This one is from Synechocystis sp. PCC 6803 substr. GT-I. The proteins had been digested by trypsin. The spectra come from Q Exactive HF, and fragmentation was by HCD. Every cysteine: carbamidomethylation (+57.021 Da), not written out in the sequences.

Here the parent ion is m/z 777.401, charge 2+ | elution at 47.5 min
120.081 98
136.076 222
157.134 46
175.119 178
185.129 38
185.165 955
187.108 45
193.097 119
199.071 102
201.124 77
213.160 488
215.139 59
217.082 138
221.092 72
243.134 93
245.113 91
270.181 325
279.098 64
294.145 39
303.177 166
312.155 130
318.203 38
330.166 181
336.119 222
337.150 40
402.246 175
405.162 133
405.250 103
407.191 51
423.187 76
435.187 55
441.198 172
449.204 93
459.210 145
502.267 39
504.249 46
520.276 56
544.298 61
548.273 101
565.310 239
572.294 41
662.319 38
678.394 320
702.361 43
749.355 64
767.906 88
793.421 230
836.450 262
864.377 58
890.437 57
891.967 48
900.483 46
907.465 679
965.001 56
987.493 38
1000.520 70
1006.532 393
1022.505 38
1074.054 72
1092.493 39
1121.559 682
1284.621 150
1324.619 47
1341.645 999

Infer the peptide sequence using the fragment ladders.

The precursor, m/z 777.401 with charge state 2+, has neutral mass 1552.787 Da.

Start at 19.018 (water plus a proton) and follow the y series from the C-terminus:
y1 175.119: +156.101 = R
y2 303.177: +128.058 = Q
y3 402.246: +99.069 = V
y4 565.310: +163.064 = Y
y5 678.394: +113.084 = L/I
y6 793.421: +115.027 = D
y7 907.465: +114.044 = N
y8 1006.532: +99.067 = V
y9 1121.559: +115.027 = D
y10 1284.621: +163.062 = Y
y11 1341.645: +57.024 = G
MH+ - last y ion: 212.15 = maybe L/I + V; order not shown

b series, N-terminal residue first, counted from a proton (1.007):
b2 213.160: +212.153 = maybe L/I + V; order not shown
b3 270.181: +57.021 = G
b5 548.273: +278.092 = maybe D + Y, or F + M, or M + M(+15.99); order not shown

These singly charged ions give only part of the sequence: [212.153 Da]GYDVNDLYVQR. Mass does not tell L from I, so L stands for either.

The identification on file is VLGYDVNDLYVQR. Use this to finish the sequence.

212.153 Da is VL, whose residues add up to 212.152.
Its calculated mass is 1552.789 Da, and the precursor gives 1552.787.

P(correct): 0.99
Assignments: y(11) = 1341.645 | a(2) = 185.165 | y(9) = 1121.559 | y(7) = 907.465 | b(2) = 213.160 | y(8) = 1006.532 | b(3) = 270.181 | y(5) = 678.394 | y(4) = 565.310 | y(6) = 793.421 | imm. Y = 136.076 | int. GYD = 336.119 | y(1) = 175.119 | y(3) = 402.246 | y(2) = 303.177 | y(10) = 1284.621 | int. GY-CO = 193.097 | b(5) = 548.273 | int. LGYD = 449.204 | int. GY = 221.092 | int. YD = 279.098 | y(7)-NH3 = 890.437 | a(5) = 520.276 | int. GYDV = 435.187 | y(11)-NH3 = 1324.619 | y(11)-H2O^2 = 662.319
Looks chimeric with: FYNALM(+15.99)DAQGIDLDSSASGQGR, charge 3, m/z 778.02; its peaks: y(5) = 504.249 | y(8) = 749.355 | y(9) = 864.377 | y(11) = 1092.493